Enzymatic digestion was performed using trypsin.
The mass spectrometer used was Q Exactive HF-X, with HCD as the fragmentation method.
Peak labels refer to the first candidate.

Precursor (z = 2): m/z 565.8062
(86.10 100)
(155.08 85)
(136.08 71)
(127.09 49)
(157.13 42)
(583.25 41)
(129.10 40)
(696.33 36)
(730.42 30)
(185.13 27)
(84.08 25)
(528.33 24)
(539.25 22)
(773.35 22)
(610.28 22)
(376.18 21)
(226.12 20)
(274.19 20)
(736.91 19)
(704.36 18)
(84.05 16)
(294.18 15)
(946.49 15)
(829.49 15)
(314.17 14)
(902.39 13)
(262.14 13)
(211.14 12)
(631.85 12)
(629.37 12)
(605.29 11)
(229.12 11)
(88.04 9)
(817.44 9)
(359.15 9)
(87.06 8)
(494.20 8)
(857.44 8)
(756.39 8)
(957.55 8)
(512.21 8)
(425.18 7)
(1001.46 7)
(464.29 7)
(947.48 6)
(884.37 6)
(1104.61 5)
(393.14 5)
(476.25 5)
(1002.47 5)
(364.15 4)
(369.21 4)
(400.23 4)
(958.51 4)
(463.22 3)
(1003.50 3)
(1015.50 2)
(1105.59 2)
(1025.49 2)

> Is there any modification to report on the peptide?
No, there is none to report.

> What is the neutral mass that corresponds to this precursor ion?
1129.598 Da = 2 × (m/z − 1.00728).

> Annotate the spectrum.
84.05 → imm E-H2O
86.10 → imm L/I
88.04 → imm D
157.13 → a2
185.13 → b2
274.19 → y2
314.17 → b3
476.25 → y4
605.29 → y5
704.36 → y6
817.44 → y7
946.49 → y8

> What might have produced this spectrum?
AIEIVESDVR
Certainty: 0.99
Likely interfering peptide: GPAPLGTFQVTTPQRK, 3+, precursor 566.65. Ions: b2 155.08, b3 226.12, y4 528.33, y5 629.37, y6 730.42, y7 829.49, y8 957.55, y9 1104.61